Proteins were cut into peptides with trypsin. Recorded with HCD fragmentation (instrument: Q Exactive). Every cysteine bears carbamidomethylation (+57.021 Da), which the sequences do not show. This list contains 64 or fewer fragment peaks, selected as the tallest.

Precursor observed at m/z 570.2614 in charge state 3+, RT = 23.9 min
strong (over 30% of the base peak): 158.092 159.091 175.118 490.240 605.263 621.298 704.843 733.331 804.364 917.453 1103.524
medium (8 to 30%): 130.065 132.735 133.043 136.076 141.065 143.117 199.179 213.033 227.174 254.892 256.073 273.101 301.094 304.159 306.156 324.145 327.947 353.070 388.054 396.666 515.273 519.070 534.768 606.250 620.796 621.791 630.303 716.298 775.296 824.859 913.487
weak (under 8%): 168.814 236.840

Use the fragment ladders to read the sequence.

Neutral precursor mass: 1707.762 Da, from m/z 570.2614 at charge 3+.

y series (read from the C-terminus; start 19.018, water plus a proton):
y1 175.118: +156.100 = R
y2 304.159: +129.041 = E
y3 490.240: +186.081 = W
y4 605.263: +115.023 = D
y5 733.331: +128.068 = Q
y6 804.364: +71.033 = A
y7 917.453: +113.089 = L/I
y8 1103.524: +186.071 = W
Gap from the last y ion to MH+: 605.25 = a gap, left open

b series, read from the N-terminus, beginning at a proton (1.007):
b1 141.065: +140.058 = N with the terminal +26.02
b2 301.094: +160.029 = C(+57.02)
b(n) 606.250: +305.156 = a gap, left open

What the steps support is [+26.0157]-NC[305.156 Da]WLAQDWER; they leave the rest open. Mass does not tell L from I, so L stands for either.

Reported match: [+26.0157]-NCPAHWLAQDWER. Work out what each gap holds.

The gap of 305.156 is PAH, calculated 305.149.
The peptide's calculated mass is 1707.758 Da.

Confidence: 90%
Matched peaks: 133.043: imm(C(cam)); 141.065: b1+; 158.092: y1-NH3+; 159.091: imm(W); 175.118: y1+; 273.101: a2+; 301.094: b2+; 304.159: y2+; 306.156: PAH internal; 324.145: HW internal; 396.666: b6++; 490.240: y3+; 605.263: y4+; 606.250: b5+; 620.796: y9++; 704.843: y11++; 716.298: y5-NH3+; 733.331: y5+; 775.296: b6-NH3+; 804.364: y6+; 917.453: y7+; 1103.524: y8+